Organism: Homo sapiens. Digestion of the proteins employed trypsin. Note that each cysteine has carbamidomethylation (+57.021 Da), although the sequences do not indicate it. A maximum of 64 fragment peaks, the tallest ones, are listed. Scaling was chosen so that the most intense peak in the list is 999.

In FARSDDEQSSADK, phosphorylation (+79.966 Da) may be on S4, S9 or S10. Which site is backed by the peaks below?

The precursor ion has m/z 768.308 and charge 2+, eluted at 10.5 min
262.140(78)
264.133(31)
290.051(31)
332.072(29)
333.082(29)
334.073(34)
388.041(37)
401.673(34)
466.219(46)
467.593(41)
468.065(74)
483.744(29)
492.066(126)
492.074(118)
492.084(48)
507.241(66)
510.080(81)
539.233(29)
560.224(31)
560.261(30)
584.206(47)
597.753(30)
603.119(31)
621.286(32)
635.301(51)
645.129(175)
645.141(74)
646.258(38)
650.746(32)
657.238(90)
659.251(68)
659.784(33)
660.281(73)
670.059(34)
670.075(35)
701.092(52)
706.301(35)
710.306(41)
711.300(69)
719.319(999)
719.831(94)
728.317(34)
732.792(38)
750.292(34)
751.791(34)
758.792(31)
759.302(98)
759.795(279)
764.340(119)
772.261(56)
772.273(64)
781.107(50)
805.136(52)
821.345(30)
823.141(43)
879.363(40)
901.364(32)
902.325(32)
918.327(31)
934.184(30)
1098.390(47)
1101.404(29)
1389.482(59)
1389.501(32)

Ion evidence (y5 at 507.241, b5 at 657.238 and y7 at 764.340) fits S4, not S9. Agreement with y5 at 507.241, b5 at 657.238 and y7 at 764.340 is found for S4 but not for S10. Modified at S4: FARS(ph)DDEQSSADK.

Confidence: near certain, 99%
Identified fragments: 262.140 y2, 507.241 y5, 635.301 y6, 764.340 y7, 879.363 y8, 659.251 y11²⁺, 657.238 b5, 772.261 b6, 1389.501 b12, 650.746 y11-NH3²⁺, 1098.390 b9-H2O, 646.258 b12-H3PO4²⁺, 719.319 prec-H3PO4²⁺, 759.302 prec-H2O²⁺, 759.795 prec-NH3²⁺